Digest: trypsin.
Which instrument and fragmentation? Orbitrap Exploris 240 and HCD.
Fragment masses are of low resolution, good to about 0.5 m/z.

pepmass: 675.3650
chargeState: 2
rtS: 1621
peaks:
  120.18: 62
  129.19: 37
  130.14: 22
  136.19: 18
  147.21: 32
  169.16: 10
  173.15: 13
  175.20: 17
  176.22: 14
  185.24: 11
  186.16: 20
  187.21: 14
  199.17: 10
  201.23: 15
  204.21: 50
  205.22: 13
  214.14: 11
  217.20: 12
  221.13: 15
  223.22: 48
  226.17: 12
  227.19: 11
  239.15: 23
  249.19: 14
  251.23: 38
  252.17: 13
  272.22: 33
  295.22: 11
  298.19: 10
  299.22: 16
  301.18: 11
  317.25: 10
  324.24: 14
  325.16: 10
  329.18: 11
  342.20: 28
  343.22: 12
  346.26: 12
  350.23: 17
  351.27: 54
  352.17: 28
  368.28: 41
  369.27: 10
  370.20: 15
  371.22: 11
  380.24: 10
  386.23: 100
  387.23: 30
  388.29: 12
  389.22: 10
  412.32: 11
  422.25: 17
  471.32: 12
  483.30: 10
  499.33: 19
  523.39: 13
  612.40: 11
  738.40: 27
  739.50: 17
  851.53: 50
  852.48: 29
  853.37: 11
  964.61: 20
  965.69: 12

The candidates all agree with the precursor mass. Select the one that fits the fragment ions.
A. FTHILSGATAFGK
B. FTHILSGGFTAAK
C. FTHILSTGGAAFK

It's A: FTHILSGATAFGK.

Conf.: 99%
Marked peaks:
386.23: b3
351.27: y3
851.53: y9
204.21: y2
368.28: b3-H2O
129.19: y1-H2O
147.21: y1
387.23: b3+i
852.48: y9+i
738.40: y8
186.16: y2-H2O
964.61: y10
499.33: b4
422.25: y4
221.13: a2
249.19: b2
523.39: y5
965.69: y10+i
471.32: a4
612.40: b5
369.27: b3-H2O+i